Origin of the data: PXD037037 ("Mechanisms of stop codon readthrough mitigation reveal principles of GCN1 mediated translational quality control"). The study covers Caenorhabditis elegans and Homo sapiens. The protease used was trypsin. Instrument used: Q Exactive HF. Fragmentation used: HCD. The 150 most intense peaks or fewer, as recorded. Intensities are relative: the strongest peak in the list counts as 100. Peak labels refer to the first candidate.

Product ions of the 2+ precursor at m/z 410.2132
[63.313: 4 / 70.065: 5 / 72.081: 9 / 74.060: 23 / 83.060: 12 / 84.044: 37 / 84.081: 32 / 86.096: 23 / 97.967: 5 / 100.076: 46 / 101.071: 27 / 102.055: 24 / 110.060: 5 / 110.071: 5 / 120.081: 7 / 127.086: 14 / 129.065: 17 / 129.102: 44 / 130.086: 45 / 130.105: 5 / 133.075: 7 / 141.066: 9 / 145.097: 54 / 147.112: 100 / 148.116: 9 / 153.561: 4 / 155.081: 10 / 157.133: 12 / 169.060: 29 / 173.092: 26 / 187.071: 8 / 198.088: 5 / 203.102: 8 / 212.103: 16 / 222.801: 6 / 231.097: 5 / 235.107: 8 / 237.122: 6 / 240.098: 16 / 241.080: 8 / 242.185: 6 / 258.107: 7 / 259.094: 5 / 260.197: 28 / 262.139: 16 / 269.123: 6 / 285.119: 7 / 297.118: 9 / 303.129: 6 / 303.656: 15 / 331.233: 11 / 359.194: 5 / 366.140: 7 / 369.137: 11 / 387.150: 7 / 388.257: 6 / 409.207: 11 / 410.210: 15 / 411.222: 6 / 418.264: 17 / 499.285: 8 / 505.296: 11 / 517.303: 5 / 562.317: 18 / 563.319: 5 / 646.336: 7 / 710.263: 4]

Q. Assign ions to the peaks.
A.
147.112 y1
260.197 y2
331.233 y3
418.264 y4
505.296 y5
562.317 y6
187.071 b2
258.107 b3
129.102 y1-H2O
130.086 y1-NH3
242.185 y2-H2O
169.060 b2-H2O
240.098 b3-H2O
297.118 b4-H2O
102.055 a1
410.210 p 2+
303.129 int. AGSS
359.194 int. SSAL
84.044 immonium E-H2O
84.081 immonium K-NH3
86.096 immonium L/I
130.105 y1-H2O M+1
148.116 y1 M+1
563.319 y6 M+1

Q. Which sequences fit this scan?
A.
1. EGAGSSALK | secure

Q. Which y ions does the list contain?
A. y1, y2, y3, y4, y5 and y6.

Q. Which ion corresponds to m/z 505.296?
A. The peak at m/z 505.296 is y5: the last 5 residues (SSALK), charge 1+.

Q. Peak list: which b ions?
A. b2 and b3.